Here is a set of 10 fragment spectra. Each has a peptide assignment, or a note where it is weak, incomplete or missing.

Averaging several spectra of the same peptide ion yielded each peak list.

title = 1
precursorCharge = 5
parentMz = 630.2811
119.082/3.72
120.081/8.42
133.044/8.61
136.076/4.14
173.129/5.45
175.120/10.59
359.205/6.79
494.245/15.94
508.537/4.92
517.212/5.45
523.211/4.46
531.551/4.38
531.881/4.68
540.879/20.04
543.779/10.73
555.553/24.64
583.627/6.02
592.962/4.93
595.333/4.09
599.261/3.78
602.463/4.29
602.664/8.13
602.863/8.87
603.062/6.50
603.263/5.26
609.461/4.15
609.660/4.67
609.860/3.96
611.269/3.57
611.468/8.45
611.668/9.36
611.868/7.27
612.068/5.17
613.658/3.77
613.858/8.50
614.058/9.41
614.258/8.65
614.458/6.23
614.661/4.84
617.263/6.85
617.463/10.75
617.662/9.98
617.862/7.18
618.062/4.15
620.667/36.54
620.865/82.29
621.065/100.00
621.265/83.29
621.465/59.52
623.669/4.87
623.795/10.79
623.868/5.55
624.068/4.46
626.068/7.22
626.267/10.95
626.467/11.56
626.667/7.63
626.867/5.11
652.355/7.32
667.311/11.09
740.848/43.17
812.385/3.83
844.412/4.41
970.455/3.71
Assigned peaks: 120.08 is imm F, 133.04 is imm C(cam), 175.12 is y1, 359.21 is y3, 494.25 is y9++, 543.78 is y10++, 595.33 is y5-NH3, 623.80 is y11++, 652.36 is y6-NH3, 667.31 is y12++, 740.85 is y13++, 812.39 is y7-NH3, 970.46 is y9-NH3
Rank 1: [+42.0106]-TC[+57.0215]GFNSIGC[+57.0215]GFRPGNFSC[+57.0215]VSAC[+57.0215]GPRPSR
Probability: 90%

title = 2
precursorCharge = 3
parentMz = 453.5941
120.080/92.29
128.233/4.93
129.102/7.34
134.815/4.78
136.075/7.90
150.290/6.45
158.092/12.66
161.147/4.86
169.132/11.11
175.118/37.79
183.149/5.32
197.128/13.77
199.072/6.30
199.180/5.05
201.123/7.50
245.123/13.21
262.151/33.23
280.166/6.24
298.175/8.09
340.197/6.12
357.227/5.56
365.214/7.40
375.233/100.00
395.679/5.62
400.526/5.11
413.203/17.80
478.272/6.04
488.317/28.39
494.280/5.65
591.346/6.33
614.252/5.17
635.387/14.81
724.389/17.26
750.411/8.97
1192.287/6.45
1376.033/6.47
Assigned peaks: 120.08 is imm F, 158.09 is y1-NH3, 169.13 is int PV-CO, 175.12 is y1, 183.15 is a2, 197.13 is int PV, 201.12 is int VT, 245.12 is y2-NH3, 262.15 is y2, 280.17 is int TPV-H2O, 298.18 is int TPV, 357.23 is y3-H2O, 375.23 is y3, 413.20 is int PVTD, 488.32 is y4, 591.35 is b6-H2O, 635.39 is y5, 724.39 is b7, 750.41 is y6
Rank 1: LPTPVTDFILSR
Probability: 99%

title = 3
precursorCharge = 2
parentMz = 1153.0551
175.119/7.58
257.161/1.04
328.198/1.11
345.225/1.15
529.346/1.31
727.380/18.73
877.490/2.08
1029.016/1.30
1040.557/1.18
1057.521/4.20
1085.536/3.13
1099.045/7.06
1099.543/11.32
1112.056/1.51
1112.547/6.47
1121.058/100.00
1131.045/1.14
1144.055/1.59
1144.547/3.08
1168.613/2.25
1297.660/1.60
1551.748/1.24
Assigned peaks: 175.12 is y1, 257.16 is y2-NH3, 328.20 is y3-NH3, 345.23 is y3, 529.35 is y5, 727.38 is y12++, 877.49 is y8, 1029.02 is y17++, 1040.56 is y9, 1121.06 is prec-CH4SO++, 1144.06 is prec-H2O++, 1144.55 is prec-NH3++, 1168.61 is y10, 1297.66 is y11, 1551.75 is y13-NH3
Rank 1: TM[+15.9949]NNFLDREQYGQYALAVR
Probability: 99%

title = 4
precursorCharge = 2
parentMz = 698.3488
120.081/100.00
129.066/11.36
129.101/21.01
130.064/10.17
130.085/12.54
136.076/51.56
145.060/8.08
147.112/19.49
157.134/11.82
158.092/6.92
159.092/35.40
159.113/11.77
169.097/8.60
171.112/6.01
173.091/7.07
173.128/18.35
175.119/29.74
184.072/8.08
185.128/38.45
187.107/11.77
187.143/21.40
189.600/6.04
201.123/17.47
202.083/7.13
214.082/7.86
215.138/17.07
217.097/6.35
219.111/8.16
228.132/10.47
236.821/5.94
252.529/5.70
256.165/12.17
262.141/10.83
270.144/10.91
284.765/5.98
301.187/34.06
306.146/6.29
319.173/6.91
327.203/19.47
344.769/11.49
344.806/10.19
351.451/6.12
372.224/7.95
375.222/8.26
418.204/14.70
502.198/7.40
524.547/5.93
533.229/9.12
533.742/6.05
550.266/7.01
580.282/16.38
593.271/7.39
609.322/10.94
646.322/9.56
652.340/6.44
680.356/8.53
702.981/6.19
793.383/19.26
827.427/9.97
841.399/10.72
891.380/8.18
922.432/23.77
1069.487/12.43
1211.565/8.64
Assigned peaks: 120.08 is imm F, 157.13 is a2, 158.09 is y1-NH3, 175.12 is y1, 185.13 is b2, 256.17 is b3, 327.20 is b4, 418.20 is y3, 533.23 is y4, 646.32 is y5, 793.38 is y6, 922.43 is y7, 1069.49 is y8, 1211.57 is y10
Rank 1: LAAAFEFLDNER
Probability: 99%

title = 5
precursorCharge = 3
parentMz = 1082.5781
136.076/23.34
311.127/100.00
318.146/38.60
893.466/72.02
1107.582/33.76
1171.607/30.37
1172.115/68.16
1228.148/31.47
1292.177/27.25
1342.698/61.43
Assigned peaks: 136.08 is imm Y, 318.15 is b3-H2O, 893.47 is y15++, 1107.58 is y19++, 1171.61 is y20++, 1172.12 is y20++ iso1, 1228.15 is y21++, 1292.18 is y22++, 1342.70 is y23++
Rank 1: YTALLTQIQSLIDNLEAQLAEIRC[+57.0215]ALER
Probability: 60%
Competing matches: something else - 40%

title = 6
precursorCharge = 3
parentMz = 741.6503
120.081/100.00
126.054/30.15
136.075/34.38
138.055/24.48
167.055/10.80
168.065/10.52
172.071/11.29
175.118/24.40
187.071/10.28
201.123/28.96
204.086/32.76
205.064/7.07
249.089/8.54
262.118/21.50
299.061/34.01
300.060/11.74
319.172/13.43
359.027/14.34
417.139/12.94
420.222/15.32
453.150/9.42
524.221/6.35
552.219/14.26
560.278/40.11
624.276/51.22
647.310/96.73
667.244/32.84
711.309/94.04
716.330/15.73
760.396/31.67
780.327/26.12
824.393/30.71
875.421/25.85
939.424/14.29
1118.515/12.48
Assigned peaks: 120.08 is imm F, 172.07 is int NG, 175.12 is y1, 187.07 is int DA, 201.12 is int LS, 205.06 is int M[+15.9949]G, 249.09 is b2, 262.12 is int FN, 319.17 is y3, 420.22 is y4, 453.15 is b4, 524.22 is a5, 552.22 is b5, 560.28 is y6-CH4SO, 624.28 is y6, 647.31 is y7-CH4SO, 667.24 is b6, 711.31 is y7, 716.33 is b7-CH4SO, 760.40 is y8-CH4SO, 780.33 is b7, 824.39 is y8, 875.42 is y9-CH4SO, 939.42 is y9, 1118.52 is y12-CH4SO
Rank 1: TM[+15.9949]GM[+15.9949]VDIFNGDADLSGM[+15.9949]TGSR
Probability: 99%

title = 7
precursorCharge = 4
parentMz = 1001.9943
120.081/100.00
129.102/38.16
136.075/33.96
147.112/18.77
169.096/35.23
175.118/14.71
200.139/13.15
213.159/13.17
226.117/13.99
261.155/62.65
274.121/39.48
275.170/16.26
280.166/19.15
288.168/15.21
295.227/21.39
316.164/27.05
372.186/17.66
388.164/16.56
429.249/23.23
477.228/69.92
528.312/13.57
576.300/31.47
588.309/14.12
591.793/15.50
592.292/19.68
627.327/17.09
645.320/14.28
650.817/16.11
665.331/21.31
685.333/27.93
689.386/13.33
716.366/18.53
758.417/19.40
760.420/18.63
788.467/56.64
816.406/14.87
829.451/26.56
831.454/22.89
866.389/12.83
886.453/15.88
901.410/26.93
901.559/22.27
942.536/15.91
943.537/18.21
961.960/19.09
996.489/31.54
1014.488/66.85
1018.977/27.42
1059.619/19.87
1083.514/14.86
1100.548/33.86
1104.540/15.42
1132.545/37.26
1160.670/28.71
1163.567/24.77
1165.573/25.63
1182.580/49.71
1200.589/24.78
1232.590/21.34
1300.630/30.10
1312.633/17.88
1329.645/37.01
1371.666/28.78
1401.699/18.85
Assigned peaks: 120.08 is imm F, 129.10 is y1-H2O, 147.11 is y1, 169.10 is int PA, 213.16 is int LV, 261.16 is y2, 274.12 is b2, 316.16 is int PAF, 372.19 is y3-H2O, 388.16 is b3, 429.25 is int LPAF, 477.23 is y4, 528.31 is int PAFLV, 576.30 is y5, 627.33 is int PSLSEL, 650.82 is y12++, 685.33 is b6, 689.39 is y6, 760.42 is y7, 816.41 is y15++, 831.45 is y8, 901.41 is b8, 961.96 is y18++, 996.49 is b9-H2O, 1014.49 is b9, 1018.98 is y19++, 1100.55 is y22-CH4SO++, 1132.55 is y22++, 1163.57 is y11, 1182.58 is b11, 1200.59 is y24-CH4SO++, 1232.59 is y24++, 1300.63 is y12, 1312.63 is b12-NH3, 1329.65 is b12, 1371.67 is y13
Rank 1: LC[+57.0215]NPSLSELPAFLVAEGGLNSGFM[+15.9949]IAHC[+57.0215]TAAALVSENK
Probability: 99%

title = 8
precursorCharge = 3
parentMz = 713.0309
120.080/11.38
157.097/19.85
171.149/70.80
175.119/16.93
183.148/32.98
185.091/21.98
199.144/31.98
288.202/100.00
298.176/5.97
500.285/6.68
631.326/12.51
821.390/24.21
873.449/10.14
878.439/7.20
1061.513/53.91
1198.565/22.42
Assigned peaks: 157.10 is int SP-CO, 171.15 is a2, 175.12 is y1, 185.09 is int SP, 199.14 is b2, 288.20 is y2, 298.18 is int SPI, 500.29 is y4, 631.33 is y5, 821.39 is y15++, 873.45 is y7, 1061.51 is y9, 1198.57 is y10
Rank 1: VVSPISGADLHGMLEMPDLR
Probability: 90%

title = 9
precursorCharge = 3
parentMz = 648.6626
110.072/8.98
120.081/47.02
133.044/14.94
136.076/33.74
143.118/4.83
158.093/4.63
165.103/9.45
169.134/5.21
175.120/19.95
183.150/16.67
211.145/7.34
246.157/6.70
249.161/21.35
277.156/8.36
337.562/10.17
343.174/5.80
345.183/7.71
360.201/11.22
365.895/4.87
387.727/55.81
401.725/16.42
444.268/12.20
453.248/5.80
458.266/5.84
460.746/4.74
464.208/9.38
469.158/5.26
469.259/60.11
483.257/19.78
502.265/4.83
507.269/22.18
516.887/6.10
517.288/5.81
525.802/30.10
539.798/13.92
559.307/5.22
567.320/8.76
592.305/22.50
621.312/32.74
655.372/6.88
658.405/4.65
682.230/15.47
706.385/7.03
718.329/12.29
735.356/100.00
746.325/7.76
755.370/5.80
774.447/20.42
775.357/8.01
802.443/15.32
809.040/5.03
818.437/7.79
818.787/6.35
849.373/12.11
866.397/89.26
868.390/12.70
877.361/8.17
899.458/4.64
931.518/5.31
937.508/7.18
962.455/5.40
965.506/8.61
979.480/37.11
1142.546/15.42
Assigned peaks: 120.08 is imm F, 133.04 is imm C(cam), 136.08 is imm Y, 158.09 is y1-NH3, 175.12 is y1, 183.15 is int PI-CO, 211.15 is int PI, 246.16 is y2, 249.16 is int IY-CO, 277.16 is int IY, 343.17 is y3-NH3, 345.18 is b5++, 360.20 is y3, 401.73 is b6++, 464.21 is b3, 483.26 is b7++, 507.27 is y4, 539.80 is b8++, 592.31 is b4, 621.31 is y5, 718.33 is y6-NH3, 735.36 is y6, 774.45 is a6, 802.44 is b6, 849.37 is y7-NH3, 866.40 is y7, 937.51 is a7, 962.46 is y8-NH3, 965.51 is b7, 979.48 is y8, 1142.55 is y9
Rank 1: FC[+57.0215]RKPIYLMNNFNAR
Probability: 99%

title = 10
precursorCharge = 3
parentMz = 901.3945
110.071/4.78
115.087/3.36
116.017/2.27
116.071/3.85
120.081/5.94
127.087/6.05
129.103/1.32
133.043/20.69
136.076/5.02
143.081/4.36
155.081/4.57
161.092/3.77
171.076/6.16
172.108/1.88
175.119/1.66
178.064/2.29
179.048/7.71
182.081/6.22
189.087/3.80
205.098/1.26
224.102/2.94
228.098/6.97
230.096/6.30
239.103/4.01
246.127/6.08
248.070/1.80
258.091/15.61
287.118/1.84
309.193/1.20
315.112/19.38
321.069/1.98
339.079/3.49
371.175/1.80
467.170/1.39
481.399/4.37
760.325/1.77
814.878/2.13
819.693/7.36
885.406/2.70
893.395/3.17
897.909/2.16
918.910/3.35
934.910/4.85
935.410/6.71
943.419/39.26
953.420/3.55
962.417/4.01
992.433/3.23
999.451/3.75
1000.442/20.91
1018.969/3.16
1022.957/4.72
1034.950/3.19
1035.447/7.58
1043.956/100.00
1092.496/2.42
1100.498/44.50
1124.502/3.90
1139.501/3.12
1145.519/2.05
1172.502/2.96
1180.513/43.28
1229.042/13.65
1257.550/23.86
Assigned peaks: 120.08 is imm F, 127.09 is int GP-CO, 133.04 is imm C(cam), 136.08 is imm Y, 155.08 is int GP, 161.09 is a2, 171.08 is b2-H2O, 182.08 is y1, 189.09 is b2, 205.10 is int FG, 228.10 is b3-H2O, 230.10 is int PC[+57.0215]-CO, 239.10 is y2, 258.09 is int PC[+57.0215], 315.11 is int GPC[+57.0215], 371.18 is int PC[+57.0215]I, 814.88 is y14++, 819.69 is y21+++, 885.41 is b16-H2O++, 934.91 is y16-NH3++, 935.41 is y16-NH3++ iso1, 943.42 is y16++, 1000.44 is y17++, 1034.95 is y18-H2O++, 1035.45 is y18-NH3++, 1043.96 is y18++, 1100.50 is y19++, 1180.51 is y20++, 1229.04 is y21++, 1257.55 is y22++
Rank 1: STGPC[+57.0215]ISNPC[+57.0215]GLRARC[+57.0215]GPC[+57.0215]NTFGY
Probability: 90%

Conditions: This one is from Homo sapiens. Peptide fragmentation: HCD.